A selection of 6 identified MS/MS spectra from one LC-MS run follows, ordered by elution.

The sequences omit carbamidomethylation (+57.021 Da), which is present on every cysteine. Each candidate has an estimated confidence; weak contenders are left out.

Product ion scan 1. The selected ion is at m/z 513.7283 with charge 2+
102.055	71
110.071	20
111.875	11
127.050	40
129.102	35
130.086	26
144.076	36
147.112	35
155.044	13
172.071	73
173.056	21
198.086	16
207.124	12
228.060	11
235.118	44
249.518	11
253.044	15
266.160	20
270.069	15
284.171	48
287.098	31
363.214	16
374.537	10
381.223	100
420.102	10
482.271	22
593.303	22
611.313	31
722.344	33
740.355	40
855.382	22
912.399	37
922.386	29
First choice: NGDEETPHK
ID confidence: 99%
Formula: C41H63N13O18
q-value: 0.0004
Taxon: Homo sapiens
Peak labels: 102.055 imm(E), 110.071 imm(H), 129.102 y1-H2O, 130.086 y1-NH3, 144.076 a2, 147.112 y1, 155.044 b2-NH3, 172.071 b2, 173.056 internal GD, 207.124 internal PH-CO, 235.118 internal PH, 266.160 y2-H2O, 270.069 b3-NH3, 284.171 y2, 287.098 b3, 363.214 y3-H2O, 381.223 y3, 482.271 y4, 593.303 y5-H2O, 611.313 y5, 722.344 y6-H2O, 740.355 y6, 855.382 y7, 912.399 y8

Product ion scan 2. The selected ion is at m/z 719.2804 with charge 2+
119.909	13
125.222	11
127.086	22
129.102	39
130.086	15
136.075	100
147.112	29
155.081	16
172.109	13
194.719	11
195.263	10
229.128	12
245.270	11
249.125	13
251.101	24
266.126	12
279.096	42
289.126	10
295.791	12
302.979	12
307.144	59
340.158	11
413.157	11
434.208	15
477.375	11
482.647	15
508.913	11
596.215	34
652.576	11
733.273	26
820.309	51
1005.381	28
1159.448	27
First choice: YDGPGQSHCECK
ID confidence: 99%
Formula: C57H84N18O22S2
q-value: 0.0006
Taxon: Homo sapiens
Peak labels: 127.086 internal GP-CO, 129.102 y1-H2O, 130.086 y1-NH3, 136.075 imm(Y), 147.112 y1, 155.081 internal GP, 251.101 a2, 279.096 b2, 307.144 y2, 340.158 internal GPGQ, 413.157 b8-NH3++, 596.215 y4, 733.273 y5, 820.309 y6, 1005.381 y8, 1159.448 y10

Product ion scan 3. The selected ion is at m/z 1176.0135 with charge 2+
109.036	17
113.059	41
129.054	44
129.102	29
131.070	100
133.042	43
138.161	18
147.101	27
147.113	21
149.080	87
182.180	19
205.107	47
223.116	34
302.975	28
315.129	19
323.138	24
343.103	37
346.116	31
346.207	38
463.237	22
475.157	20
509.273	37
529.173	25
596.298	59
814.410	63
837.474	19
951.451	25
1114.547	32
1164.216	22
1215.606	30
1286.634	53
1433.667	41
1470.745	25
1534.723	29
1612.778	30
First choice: EACANEAATM[Oxidation]ATYNQLSYAQK
ID confidence: 90%
Formula: C97H151N27O37S2
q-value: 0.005
Taxon: Homo sapiens
Peak labels: 129.102 y1-H2O, 133.042 imm(C(cam)), 147.113 y1, 315.129 internal ANE, 343.103 b3-H2O, 346.116 internal CAN, 346.207 y3, 475.157 internal CANE, 509.273 y4, 529.173 b5-NH3, 596.298 y5, 951.451 y17-H2O++, 1114.547 y9, 1215.606 y10, 1286.634 y11, 1433.667 y12, 1534.723 y13

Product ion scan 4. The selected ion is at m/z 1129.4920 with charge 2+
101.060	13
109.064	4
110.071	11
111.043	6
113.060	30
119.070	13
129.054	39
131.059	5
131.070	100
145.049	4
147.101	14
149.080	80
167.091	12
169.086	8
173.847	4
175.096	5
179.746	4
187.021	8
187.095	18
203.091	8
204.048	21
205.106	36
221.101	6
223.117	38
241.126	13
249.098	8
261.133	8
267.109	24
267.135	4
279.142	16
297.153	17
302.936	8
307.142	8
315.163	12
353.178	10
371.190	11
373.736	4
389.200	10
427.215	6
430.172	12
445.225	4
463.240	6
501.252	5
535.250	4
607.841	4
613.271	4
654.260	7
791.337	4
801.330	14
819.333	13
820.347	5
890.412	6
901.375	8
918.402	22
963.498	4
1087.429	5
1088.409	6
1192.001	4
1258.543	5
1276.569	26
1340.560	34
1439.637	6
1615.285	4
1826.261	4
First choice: EHYQNFVPGVGCSM[Oxidation]TDICK
ID confidence: 90%
Formula: C95H144N26O32S3
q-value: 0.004
Taxon: Homo sapiens
Peak labels: 110.071 imm(H), 249.098 b2-H2O, 267.109 b2, 307.142 y2, 430.172 b3, 535.250 y4, 654.260 b5-H2O, 801.330 b6-H2O, 819.333 b6, 890.412 a7, 901.375 b7-NH3, 918.402 b7, 1087.429 y9, 1276.569 y12-CH4SO, 1340.560 y12, 1439.637 y13

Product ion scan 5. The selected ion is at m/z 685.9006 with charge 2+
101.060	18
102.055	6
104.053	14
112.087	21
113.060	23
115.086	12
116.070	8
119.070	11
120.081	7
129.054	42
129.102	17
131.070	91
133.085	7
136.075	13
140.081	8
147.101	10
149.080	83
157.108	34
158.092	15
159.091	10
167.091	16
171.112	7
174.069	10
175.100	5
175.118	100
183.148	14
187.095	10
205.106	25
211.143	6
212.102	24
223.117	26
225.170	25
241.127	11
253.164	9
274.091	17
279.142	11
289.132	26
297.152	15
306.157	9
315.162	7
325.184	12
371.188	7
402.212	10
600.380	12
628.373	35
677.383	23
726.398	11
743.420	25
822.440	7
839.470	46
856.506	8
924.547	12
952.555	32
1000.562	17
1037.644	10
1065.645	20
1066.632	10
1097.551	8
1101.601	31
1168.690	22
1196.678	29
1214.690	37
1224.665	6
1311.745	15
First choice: RLTGSLPNLLMR
ID confidence: 99%
Formula: C59H107N19O16S
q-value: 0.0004
Taxon: Homo sapiens
Peak labels: 104.053 imm(M), 112.087 imm(R-NH3), 157.108 y1-H2O, 158.092 y1-NH3, 175.118 y1, 253.164 b2-NH3, 289.132 y2-NH3, 306.157 y2, 325.184 internal LPN, 402.212 y3-NH3, 600.380 a6, 628.373 b6, 677.383 prec-NH3++, 726.398 y6-NH3, 743.420 y6, 822.440 b8-NH3, 839.470 b8, 856.506 y7, 952.555 b9, 1000.562 y9, 1037.644 a10, 1065.645 b10, 1101.601 y10, 1168.690 a11, 1196.678 b11, 1214.690 y11

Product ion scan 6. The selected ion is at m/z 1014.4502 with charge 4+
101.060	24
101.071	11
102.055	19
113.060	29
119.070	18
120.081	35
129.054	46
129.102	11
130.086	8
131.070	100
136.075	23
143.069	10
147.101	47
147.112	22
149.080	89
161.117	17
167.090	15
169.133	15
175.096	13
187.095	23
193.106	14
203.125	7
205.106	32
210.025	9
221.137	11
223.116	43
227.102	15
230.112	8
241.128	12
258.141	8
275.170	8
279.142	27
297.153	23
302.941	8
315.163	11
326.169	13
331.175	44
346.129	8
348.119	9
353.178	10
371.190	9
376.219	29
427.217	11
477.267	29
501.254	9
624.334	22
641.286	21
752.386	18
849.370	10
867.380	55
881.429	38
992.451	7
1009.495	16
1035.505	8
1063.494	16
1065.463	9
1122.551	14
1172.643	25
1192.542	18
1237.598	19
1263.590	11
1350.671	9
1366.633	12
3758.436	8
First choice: EREPEPEPVEANSEESDSVFSENTEDLQEQFTTQK
ID confidence: 90%
Formula: C169H256N44O72
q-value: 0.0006
Taxon: Homo sapiens
Peak labels: 101.071 imm(Q), 102.055 a1, 120.081 imm(F), 129.102 y1-H2O, 130.086 y1-NH3, 147.112 y1, 258.141 y2-NH3, 275.170 y2, 326.169 internal EPV, 353.178 internal LQE-H2O, 371.190 internal LQE, 376.219 y3, 477.267 y4, 624.334 y5, 641.286 b5, 752.386 y6, 849.370 b7-H2O, 867.380 b7, 881.429 y7, 992.451 y8-NH3, 1009.495 y8, 1035.505 a9, 1063.494 b9, 1192.542 b10, 1237.598 y10, 1263.590 b11, 1366.633 y11

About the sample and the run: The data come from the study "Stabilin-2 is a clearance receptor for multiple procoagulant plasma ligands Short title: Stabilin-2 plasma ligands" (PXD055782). The origin of the sample is Homo sapiens. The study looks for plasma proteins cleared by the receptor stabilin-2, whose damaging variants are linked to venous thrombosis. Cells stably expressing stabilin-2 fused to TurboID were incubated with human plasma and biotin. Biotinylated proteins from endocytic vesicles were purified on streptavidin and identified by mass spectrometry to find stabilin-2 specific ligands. Streptavidin bead pull-down of biotinylated proteins, on-bead DTT reduction, chloroacetamide alkylation, trypsin digestion, C18 desalting; nano-LC on 50 cm PepMap C18, 180 min gradient, Q Exactive HF data-dependent MS/MS. Digested with trypsin. Tandem mass spectra were obtained by HCD.